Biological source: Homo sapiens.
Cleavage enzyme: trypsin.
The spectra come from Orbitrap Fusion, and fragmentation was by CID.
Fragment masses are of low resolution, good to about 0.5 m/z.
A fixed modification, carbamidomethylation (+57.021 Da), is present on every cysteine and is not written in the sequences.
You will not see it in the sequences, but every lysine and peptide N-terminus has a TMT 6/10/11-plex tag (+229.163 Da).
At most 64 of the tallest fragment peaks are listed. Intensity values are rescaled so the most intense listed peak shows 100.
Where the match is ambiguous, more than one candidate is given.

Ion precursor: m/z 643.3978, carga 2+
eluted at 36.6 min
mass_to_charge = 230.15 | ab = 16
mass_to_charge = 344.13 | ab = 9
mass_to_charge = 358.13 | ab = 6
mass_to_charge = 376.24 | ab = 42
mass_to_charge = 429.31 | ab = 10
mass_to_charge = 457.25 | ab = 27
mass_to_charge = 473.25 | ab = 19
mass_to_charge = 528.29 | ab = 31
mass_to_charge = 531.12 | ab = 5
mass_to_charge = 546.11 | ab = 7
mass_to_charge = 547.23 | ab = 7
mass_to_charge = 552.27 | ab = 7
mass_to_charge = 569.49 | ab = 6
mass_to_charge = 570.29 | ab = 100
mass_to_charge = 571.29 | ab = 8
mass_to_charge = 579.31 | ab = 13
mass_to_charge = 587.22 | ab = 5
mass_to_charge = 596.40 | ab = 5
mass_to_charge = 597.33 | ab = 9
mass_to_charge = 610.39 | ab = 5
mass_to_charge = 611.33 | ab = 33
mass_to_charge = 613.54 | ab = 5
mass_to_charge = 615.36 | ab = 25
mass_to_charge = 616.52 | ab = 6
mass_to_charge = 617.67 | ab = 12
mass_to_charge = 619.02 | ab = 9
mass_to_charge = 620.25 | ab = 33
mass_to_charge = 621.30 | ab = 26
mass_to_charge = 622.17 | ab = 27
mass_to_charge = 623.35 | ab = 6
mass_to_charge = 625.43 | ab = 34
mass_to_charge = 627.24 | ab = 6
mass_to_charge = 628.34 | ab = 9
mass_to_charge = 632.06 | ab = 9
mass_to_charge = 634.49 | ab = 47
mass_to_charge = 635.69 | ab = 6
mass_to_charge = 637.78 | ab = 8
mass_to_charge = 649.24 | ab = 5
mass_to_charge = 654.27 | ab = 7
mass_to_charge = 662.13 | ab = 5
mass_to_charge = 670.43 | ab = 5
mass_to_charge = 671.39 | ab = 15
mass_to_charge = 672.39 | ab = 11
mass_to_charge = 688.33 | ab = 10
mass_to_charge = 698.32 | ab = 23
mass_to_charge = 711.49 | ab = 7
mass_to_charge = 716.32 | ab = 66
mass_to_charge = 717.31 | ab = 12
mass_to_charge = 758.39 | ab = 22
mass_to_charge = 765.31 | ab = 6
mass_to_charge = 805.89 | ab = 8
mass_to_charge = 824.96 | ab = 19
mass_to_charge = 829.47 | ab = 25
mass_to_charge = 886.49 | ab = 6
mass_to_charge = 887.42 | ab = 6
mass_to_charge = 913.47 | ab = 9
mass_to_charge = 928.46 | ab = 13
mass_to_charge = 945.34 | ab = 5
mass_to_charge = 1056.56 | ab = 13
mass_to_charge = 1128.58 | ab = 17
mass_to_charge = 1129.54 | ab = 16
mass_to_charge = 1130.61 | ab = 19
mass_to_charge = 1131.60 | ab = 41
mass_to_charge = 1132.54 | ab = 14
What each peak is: 376.24 = y1; 473.25 = y2; 570.29 = y3; 671.39 = y4; 758.39 = y5; 829.47 = y6; 344.13 = b2; 457.25 = b3; 528.29 = b4; 615.36 = b5; 716.32 = b6; 358.13 = y1-18; 552.27 = y3-18; 654.27 = y4-17; 597.33 = b5-18; 698.32 = b6-18; 429.31 = a3; 688.33 = a6; 634.49 = precursor-18(2+); 571.29 = y3 isotope; 616.52 = b5 isotope; 717.31 = b6 isotope
Candidate: GGLASTPPK [0.99]
Formula: C52[13C]8H102N12[15N]2O16
Theoretical neutral mass: 1284.7807 Da
Precursor mass error: +0.2 ppm
Explained intensity: 50%
Backbone bonds with an ion: 7 of 8
Protein: Semaphorin-3G (SEMA3G, Q9NS98)
Protein positions: 696-704
Taxon: Homo sapiens
Measured neutral mass: 1284.781 Da